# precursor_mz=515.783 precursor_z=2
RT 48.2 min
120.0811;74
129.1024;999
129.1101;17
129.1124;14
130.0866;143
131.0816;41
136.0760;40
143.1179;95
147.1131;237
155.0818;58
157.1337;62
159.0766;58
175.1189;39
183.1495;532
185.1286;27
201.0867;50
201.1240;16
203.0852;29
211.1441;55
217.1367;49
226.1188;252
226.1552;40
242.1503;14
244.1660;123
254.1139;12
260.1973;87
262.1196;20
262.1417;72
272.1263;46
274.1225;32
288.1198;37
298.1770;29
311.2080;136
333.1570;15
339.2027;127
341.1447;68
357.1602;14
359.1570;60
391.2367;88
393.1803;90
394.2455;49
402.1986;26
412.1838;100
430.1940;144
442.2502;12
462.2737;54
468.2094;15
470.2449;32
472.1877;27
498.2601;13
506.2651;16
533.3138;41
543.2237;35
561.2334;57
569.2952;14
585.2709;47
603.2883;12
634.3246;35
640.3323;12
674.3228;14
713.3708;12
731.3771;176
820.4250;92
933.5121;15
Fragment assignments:
  147.1131 y1 +K
  260.1973 y2 +I
  391.2367 y3 +M
  462.2737 y4 +A
  533.3138 y5 +A
  820.4250 y8 +SAE
  933.5121 y9 +I
  211.1441 b2 +PI
  298.1770 b3 +S
  498.2601 b5 +AE
  569.2952 b6 +A
  640.3323 b7 +A
  129.1024 y1-18
  130.0866 y1-17
  402.1986 y8-17^2
  183.1495 a2
  254.1139 int AEA-18
  272.1263 int AEA
  274.1225 int AAM
  288.1198 int SAE
  359.1570 int SAEA
Matches:
* PISAEAAMIK (prob. 99%)
Modifications: none; Chemical formula: C45H79N11O14S; Theoretical neutral mass: 1029.5529 Da; Intensity explained: 52%; Bonds covered: 8 of 9; Neutral mass: 1029.551 Da; Termini: one end was not made by the enzyme; Order taken from the database: A4-E5

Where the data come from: Sample origin: Treponema denticola ATCC 35405. Sample conditions: strain: ATCC 35405. The proteins underwent trypsin digestion. Run on Q Exactive, fragmented with HCD.